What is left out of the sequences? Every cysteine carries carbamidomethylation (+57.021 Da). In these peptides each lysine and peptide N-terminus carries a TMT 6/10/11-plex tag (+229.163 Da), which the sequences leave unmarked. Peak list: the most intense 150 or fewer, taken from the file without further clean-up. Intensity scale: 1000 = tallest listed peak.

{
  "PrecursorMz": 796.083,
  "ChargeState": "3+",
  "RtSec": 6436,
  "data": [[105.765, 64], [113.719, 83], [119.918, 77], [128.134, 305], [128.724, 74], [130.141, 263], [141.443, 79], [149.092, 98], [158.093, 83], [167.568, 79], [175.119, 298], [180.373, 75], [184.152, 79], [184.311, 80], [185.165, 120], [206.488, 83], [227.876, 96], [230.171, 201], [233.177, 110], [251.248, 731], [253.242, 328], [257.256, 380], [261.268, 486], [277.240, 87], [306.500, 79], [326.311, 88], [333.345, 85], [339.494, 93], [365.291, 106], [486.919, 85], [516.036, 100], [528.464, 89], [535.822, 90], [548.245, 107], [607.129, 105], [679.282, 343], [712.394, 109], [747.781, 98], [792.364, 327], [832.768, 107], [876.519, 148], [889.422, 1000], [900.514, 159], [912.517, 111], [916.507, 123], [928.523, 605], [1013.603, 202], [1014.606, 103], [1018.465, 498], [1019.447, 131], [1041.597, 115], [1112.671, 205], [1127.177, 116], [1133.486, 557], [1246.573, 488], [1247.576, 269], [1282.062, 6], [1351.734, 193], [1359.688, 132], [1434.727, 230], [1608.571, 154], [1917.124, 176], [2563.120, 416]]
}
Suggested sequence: RQSQAQIVIDEPLMGSNDR
Probability correct: 99%
Elemental formula: C96[13C]4H169N30[15N]O34S | Monoisotopic mass: 2385.2273 Da | Bond coverage: 10 of 18 | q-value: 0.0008 | Protein: Heterogeneous nuclear ribonucleoprotein K (MGAL_10B008791, A0A8B6C7U1) | Location: 492-510
Marked peaks: 175.119: y1, 548.245: y5, 679.282: y6, 792.364: y7, 889.422: y8, 1018.465: y9, 1133.486: y10, 1246.573: y11, 928.523: b6, 1041.597: b7, 158.093: y1-17, 712.394: b4-17, 1351.734: b10-17, 1013.603: a7, 230.171: cleaved tag, 128.134: tag reporter, 130.141: tag reporter, 1014.606: a7 13C, 1247.576: y11 13C

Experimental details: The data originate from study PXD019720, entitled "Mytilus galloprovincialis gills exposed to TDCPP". Organism: Mytilus galloprovincialis. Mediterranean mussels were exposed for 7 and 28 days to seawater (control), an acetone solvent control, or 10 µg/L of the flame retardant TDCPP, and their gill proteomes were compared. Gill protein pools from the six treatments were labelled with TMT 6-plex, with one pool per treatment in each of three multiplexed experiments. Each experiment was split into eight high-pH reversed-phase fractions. The sample: run type: fraction series; material: gills; mixed conditions: control, solvent control (acetone) and TDCPP 10 µg/L at 7 and 28 days; extract: high pH reversed-phase peptide fraction; fraction: fraction 3. The digest was prepared with trypsin. Note that the instrument was LTQ Orbitrap Elite.